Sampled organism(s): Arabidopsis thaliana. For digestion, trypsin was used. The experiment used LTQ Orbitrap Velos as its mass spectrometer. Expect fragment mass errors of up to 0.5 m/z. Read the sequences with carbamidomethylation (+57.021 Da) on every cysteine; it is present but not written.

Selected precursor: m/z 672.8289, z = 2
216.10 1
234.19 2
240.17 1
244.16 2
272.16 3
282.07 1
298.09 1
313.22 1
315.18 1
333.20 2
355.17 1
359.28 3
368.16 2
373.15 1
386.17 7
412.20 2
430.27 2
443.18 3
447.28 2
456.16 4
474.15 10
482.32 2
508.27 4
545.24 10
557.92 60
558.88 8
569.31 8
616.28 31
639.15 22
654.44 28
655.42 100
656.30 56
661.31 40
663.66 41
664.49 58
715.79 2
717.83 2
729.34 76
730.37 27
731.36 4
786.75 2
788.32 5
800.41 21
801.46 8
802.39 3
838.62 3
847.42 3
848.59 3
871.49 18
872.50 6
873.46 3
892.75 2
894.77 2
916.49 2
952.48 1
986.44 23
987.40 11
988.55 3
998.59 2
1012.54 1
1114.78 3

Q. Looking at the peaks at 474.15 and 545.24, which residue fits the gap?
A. A residue mass of 71.04, that of alanine (A), matches the observed gap of 71.09.

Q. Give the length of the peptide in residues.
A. Length: 13 residues.

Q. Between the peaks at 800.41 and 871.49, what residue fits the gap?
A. The gap equals 71.08 and corresponds to alanine (A), which has a residue mass of 71.04.

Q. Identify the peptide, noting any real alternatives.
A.
  TEKDAAPNANSAR, probability 99%

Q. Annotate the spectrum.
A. 333.20: y3, 359.28: b3, 447.28: y4, 456.16: b4-H2O, 474.15: b4, 545.24: b5, 557.92: y11(2+), 616.28: b6, 663.66: p-H2O(2+), 729.34: y7, 730.37: y7 iso1, 800.41: y8, 801.46: y8 iso1, 871.49: y9, 872.50: y9 iso1, 986.44: y10, 987.40: y10 iso1

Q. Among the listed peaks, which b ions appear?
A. b3, b4, b5 and b6.

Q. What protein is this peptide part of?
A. Peroxidase 32 (PER32, Q9LHB9), residues 92 to 104 (shared; other genes: 3).

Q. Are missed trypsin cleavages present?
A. missed=1; after K3.